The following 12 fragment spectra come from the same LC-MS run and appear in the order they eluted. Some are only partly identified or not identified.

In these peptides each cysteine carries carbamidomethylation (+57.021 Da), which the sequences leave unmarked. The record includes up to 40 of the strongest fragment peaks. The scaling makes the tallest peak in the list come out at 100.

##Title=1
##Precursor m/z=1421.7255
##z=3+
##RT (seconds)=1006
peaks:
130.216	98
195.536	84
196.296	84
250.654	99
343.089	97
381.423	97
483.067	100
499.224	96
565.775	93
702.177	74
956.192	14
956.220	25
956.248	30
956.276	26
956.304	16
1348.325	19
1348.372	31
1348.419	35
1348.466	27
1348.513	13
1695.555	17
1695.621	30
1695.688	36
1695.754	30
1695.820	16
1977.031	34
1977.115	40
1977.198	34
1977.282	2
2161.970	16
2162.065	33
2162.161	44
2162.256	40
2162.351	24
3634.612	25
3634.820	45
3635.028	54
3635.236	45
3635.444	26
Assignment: no confident match

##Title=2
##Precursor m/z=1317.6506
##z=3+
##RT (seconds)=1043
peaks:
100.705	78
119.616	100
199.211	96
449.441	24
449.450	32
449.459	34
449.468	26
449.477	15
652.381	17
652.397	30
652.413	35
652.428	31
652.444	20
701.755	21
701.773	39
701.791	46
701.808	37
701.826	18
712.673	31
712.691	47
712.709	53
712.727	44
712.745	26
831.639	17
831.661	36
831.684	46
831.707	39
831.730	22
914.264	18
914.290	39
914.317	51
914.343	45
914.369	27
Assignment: no reliable match

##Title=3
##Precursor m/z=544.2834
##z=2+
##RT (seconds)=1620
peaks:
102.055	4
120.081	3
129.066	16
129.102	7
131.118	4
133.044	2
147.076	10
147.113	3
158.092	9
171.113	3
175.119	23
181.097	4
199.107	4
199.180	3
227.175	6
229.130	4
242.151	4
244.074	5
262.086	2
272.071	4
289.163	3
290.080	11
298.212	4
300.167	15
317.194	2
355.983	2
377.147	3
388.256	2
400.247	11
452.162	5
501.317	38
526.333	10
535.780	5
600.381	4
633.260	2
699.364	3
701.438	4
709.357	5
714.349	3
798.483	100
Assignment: ECPTVPTKR
Assignment confidence: highly likely
Precursor mass error: +2.8 ppm; Residues whose order the peaks leave open: E1-C2, P6-K8
Assigned peaks: 175.119 [y1] | 501.317 [y4] | 600.381 [y5] | 701.438 [y6] | 798.483 [y7] | 290.080 [b2] | 158.092 [y1-NH3] | 272.071 [b2-H2O] | 102.055 [a1] | 262.086 [a2] | 171.113 [internal PT-CO] | 181.097 [internal PT-H2O] | 199.107 [internal PT] | 133.044 [immonium C(cam)]

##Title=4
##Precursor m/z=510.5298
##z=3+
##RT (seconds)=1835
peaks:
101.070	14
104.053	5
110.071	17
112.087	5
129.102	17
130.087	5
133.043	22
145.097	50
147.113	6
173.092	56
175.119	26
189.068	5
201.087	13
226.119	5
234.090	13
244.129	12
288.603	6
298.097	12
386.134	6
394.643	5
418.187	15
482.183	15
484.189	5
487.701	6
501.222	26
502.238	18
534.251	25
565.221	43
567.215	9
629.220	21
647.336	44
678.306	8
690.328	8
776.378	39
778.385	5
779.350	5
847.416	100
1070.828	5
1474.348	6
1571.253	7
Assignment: CTCHQTLM(ox)M(ox)CR
Assignment confidence: about even
Assigned peaks: 175.119 [y1] | 482.183 [y3] | 629.220 [y4] | 394.643 [b6++] | 418.187 [y3-CH4SO] | 565.221 [y4-CH4SO] | 678.306 [y5-CH4SO] | 779.350 [y6-CH4SO] | 386.134 [b6-NH3++] | 133.043 [a1] | 234.090 [a2] | 101.070 [immonium Q] | 104.053 [immonium M] | 110.071 [immonium H] | 112.087 [immonium R-NH3]
Probable second peptide in the scan: TAAEIETER [z=2] - 173.092 [b2] | 244.129 [b3] | 534.251 [y4] | 647.336 [y5] | 776.378 [y6] | 847.416 [y7]

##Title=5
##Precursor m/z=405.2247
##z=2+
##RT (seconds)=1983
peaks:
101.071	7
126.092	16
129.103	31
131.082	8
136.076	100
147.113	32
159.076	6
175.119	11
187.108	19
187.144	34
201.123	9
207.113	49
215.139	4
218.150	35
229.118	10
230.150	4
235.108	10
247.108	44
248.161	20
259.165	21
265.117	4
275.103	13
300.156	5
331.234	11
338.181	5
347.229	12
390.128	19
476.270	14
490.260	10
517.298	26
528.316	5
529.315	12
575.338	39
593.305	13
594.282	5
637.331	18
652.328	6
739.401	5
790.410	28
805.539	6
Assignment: AYVEVTK
Assignment confidence: highly likely
Precursor mass error: +2.2 ppm; Residues whose order the peaks leave open: A1-Y2
Assigned peaks: 147.113 [y1] | 248.161 [y2] | 347.229 [y3] | 476.270 [y4] | 575.338 [y5] | 235.108 [b2] | 129.103 [y1-H2O] | 230.150 [y2-H2O] | 207.113 [a2] | 136.076 [immonium Y]

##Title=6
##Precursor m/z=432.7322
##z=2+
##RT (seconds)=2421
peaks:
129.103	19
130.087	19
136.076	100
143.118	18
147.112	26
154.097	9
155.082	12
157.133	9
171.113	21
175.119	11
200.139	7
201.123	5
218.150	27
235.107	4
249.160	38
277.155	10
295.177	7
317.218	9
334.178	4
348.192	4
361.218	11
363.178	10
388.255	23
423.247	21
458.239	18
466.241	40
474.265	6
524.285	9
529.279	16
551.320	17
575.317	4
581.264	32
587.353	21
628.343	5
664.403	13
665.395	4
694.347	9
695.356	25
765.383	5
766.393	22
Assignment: VAIDAGYR
Assignment confidence: highly likely
Precursor mass error: -0.3 ppm; Residues whose order the peaks leave open: A5-Y7
Assigned peaks: 175.119 [y1] | 466.241 [y4] | 581.264 [y5] | 694.347 [y6] | 765.383 [y7] | 171.113 [b2] | 143.118 [a2] | 136.076 [immonium Y]

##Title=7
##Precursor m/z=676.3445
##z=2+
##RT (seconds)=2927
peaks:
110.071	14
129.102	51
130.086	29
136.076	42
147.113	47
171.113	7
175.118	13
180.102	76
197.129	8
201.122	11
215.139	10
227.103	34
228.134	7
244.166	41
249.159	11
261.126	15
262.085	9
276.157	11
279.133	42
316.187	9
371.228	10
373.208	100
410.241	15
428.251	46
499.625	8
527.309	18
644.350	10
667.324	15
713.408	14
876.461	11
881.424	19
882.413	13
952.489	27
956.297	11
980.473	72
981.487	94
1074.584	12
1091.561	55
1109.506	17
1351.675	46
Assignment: IM(ox)NTYSVVPSPK
Assignment confidence: more likely than not
Assigned peaks: 147.113 [y1] | 244.166 [y2] | 428.251 [y4] | 527.309 [y5] | 713.408 [y7] | 1091.561 [y10] | 261.126 [b2] | 129.102 [y1-H2O] | 130.086 [y1-NH3] | 410.241 [y4-H2O] | 197.129 [b2-CH4SO] | 644.350 [parent-CH4SO++] | 136.076 [immonium Y]

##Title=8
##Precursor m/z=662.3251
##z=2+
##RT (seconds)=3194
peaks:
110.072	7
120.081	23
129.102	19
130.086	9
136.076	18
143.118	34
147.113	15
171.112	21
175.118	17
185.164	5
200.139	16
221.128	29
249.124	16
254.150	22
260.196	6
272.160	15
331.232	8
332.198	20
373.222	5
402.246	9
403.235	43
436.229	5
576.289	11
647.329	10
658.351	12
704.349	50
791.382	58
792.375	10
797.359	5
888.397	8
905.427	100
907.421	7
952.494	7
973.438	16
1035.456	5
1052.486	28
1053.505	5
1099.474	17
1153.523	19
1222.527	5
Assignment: no reliable match

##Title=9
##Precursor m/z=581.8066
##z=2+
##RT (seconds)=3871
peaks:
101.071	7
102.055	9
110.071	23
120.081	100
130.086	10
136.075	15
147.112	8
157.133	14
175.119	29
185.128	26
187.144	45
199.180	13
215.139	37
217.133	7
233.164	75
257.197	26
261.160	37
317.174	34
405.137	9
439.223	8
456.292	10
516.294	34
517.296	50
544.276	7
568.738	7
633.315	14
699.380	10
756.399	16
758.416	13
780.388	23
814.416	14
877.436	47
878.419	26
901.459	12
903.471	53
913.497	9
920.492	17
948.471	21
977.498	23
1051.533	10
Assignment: TIAPFLTEDR
Assignment confidence: highly likely
Precursor mass error: -3.7 ppm; Residues whose order the peaks leave open: T1-I2, L6-D9
Assigned peaks: 175.119 [y1] | 633.315 [y5] | 780.388 [y6] | 877.436 [y7] | 439.223 [y7++] | 948.471 [y8] | 215.139 [b2] | 187.144 [a2] | 102.055 [immonium E] | 120.081 [immonium F]

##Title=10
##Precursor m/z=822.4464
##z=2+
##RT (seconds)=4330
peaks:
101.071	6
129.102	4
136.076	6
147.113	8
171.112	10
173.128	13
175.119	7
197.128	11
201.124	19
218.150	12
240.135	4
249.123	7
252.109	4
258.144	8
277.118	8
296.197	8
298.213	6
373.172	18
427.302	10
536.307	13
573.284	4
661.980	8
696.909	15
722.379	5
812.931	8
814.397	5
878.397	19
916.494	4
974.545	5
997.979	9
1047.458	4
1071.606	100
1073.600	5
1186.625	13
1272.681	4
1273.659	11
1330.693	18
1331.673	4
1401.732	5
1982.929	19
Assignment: not identified

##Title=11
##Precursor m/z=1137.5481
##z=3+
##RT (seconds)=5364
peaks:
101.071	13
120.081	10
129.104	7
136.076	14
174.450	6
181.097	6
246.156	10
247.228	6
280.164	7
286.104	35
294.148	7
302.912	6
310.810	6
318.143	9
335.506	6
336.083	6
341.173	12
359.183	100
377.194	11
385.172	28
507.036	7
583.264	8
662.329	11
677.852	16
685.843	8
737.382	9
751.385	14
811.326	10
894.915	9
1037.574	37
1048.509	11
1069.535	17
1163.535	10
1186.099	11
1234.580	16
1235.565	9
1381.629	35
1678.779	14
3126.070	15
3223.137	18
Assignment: unknown

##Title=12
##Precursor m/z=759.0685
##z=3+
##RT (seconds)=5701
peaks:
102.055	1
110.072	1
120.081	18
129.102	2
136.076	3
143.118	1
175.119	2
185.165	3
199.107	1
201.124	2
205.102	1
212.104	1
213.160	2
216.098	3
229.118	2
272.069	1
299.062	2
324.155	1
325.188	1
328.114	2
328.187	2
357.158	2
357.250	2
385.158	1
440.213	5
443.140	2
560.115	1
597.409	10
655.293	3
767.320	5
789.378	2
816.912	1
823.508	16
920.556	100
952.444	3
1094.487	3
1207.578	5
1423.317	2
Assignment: no peptide assigned
Seems to contain ions of: VLDPDDPNLDLFPPEPLLVR [z=3] - 175.119 [y1] | 213.160 [b2] | 328.187 [b3] | 597.409 [y5] | 655.293 [b6] | 823.508 [y7] | 920.556 [y8] | 1207.578 [b11]

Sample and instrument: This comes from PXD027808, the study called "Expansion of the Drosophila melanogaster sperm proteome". Sampled organism(s): Drosophila melanogaster. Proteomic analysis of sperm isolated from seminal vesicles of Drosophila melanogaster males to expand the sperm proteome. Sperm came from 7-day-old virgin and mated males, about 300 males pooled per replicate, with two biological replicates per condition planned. Conditions of this sample: strain: w1118; material: sperm from seminal vesicles; time: 7 days old; medium: cornmeal medium. Proteolysis: trypsin. The mass spectrometer was Q Exactive.